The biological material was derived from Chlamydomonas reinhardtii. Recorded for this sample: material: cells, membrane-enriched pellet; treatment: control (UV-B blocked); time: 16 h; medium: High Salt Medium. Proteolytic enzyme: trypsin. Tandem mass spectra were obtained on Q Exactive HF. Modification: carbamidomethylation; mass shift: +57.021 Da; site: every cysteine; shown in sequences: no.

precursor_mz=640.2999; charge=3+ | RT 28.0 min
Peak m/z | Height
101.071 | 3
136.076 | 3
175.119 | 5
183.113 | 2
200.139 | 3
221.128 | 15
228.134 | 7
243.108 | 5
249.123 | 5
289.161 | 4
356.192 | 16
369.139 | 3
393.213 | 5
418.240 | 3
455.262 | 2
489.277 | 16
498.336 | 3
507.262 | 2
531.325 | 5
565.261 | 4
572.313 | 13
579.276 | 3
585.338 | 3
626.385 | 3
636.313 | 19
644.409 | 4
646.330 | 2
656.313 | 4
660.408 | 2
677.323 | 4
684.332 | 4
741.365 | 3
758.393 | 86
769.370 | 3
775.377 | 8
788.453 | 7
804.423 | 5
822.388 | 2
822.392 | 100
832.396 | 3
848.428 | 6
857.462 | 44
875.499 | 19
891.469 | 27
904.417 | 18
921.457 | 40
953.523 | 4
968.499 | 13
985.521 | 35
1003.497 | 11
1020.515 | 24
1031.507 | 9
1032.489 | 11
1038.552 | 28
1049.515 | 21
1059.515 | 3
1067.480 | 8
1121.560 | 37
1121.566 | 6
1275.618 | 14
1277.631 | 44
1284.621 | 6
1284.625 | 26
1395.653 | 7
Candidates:
- TFEEQYTESCIIKDR [very strong, 99%]
PTMs: only the fixed ones
Matched intensity: 19%
Backbone bonds with an ion: 9 of 14
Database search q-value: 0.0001
Protein match: Mitochondrial NADH:ubiquinone oxidoreductase 32 kDa subunit (Gclp1, Q6S7R7)
Location: 270-284
Species: Chlamydomonas reinhardtii
Precursor neutral mass: 1917.878 Da
Fragment matches: 101.071: immonium Q, 136.076: immonium Y, 175.119: y1, 221.128: a2, 249.123: b2, 418.240: y3, 531.325: y4, 644.409: y5, 891.469: y7, 1020.515: y8, 1121.560: y9, 1284.625: y10, 1395.653: y11-NH3
Looks chimeric with: LNQVWM[Oxidation]SINR/2 at m/z 638.83, with 228.134: b2, 289.161: y2, 356.192: b3, 455.262: b4, 489.277: y4, 636.313: y5, 822.392: y6, 921.457: y7, 1049.515: y8